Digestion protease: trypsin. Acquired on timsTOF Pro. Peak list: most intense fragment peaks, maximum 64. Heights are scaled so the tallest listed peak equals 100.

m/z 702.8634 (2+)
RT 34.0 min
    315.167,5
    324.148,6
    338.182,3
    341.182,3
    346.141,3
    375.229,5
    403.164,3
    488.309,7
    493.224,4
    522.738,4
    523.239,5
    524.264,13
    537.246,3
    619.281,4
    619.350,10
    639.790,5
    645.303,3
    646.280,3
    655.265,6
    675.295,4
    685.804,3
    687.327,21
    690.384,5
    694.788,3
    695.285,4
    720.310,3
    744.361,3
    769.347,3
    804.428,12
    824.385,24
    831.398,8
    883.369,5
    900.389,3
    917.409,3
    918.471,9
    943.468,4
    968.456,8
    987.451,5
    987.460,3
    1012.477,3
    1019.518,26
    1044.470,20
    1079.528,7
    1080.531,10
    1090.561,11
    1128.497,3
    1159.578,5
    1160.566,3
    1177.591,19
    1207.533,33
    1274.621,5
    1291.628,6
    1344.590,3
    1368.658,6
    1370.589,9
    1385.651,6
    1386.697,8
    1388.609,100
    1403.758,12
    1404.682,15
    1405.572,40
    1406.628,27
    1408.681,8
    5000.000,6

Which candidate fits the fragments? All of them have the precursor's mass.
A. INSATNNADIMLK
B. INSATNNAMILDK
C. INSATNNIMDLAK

INSATNNAMILDK, labeled B. Matched b and y ions stand at 9 for A, 12 for B and 8 for C.

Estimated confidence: almost certain
Assigned peaks: 315.167 [b3]; 375.229 [y3]; 488.309 [y4]; 619.350 [y5]; 690.384 [y6]; 769.347 [b8-NH3]; 804.428 [y7]; 900.389 [b9-NH3]; 917.409 [b9]; 918.471 [y8]; 1012.477 [b10-H2O]; 1019.518 [y9]; 1090.561 [y10]; 1159.578 [y11-H2O]; 1160.566 [y11-NH3]; 1177.591 [y11]; 1274.621 [y12-NH3]; 1291.628 [y12]
Apparently also in the isolation window: QAYGYHYWYR, 2+, precursor 703.82. Ions: 338.182 [y2]; 524.264 [y3]; 687.327 [y4]; 720.310 [b6]; 824.385 [y5]; 883.369 [b7]; 987.451 [y6]; 1044.470 [y7]; 1207.533 [y8]